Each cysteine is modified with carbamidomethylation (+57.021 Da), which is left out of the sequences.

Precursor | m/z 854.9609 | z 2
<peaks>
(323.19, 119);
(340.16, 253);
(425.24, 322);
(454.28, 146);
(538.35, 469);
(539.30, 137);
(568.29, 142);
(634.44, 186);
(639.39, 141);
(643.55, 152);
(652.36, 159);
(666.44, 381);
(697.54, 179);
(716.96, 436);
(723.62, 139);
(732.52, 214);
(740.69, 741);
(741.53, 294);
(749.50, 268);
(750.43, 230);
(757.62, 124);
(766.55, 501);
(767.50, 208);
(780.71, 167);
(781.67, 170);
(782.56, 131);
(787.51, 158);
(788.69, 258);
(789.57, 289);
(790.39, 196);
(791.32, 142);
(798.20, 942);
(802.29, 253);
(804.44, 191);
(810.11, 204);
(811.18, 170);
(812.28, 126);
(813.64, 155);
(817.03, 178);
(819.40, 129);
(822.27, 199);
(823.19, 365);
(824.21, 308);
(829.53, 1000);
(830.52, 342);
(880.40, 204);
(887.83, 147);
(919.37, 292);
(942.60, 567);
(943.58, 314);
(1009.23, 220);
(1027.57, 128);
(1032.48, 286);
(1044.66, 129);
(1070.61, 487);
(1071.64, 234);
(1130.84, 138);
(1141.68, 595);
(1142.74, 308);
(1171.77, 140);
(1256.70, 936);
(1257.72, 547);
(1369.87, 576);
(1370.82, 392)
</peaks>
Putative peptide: NPQIDAQIYQLHIR
Reliability: 0.99
Formula: C76H121N23O22 | Calculated monoisotopic mass: 1707.9057 Da | Mass error: +0.9 ppm | Intensity explained: 52% | Bond coverage: 10 of 13 | Protein: Alkaline amylopullulanas (mhp605, Q5ZZV2) | Protein positions: 141-154 | Species: Mesomycoplasma hyopneumoniae | Neutral mass: 1707.907 Da | Order not fixed by the main ion series: P2-Q3, H12-R14
Fragment annotation: 425.24 = y3, 538.35 = y4, 666.44 = y5, 829.53 = y6, 942.60 = y7, 1070.61 = y8, 1141.68 = y9, 1256.70 = y10, 1369.87 = y11, 798.20 = y13^2+, 340.16 = b3, 568.29 = b5, 639.39 = b6, 880.40 = b8, 323.19 = b3-NH3, 749.50 = y12^2+ or b7-H2O, 539.30 = y4 isotope, 830.52 = y6 isotope, 943.58 = y7 isotope, 1071.64 = y8 isotope, 1142.74 = y9 isotope, 1257.72 = y10 isotope, 1370.82 = y11 isotope

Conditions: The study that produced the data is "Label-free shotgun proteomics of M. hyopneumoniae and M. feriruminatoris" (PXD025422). Species in the dataset: Mesomycoplasma hyopneumoniae 232 and Mycoplasma feriruminatoris. The sample: strain: 232; material: cells; medium: Hayflick medium without glucose with 0.5% sodium pyruvate; time: 48 h growth. Proteins were cut into peptides with trypsin. Instrument: LTQ Orbitrap Velos; fragmentation: CID. Fragments were measured at unit resolution, so match them within 0.5 m/z.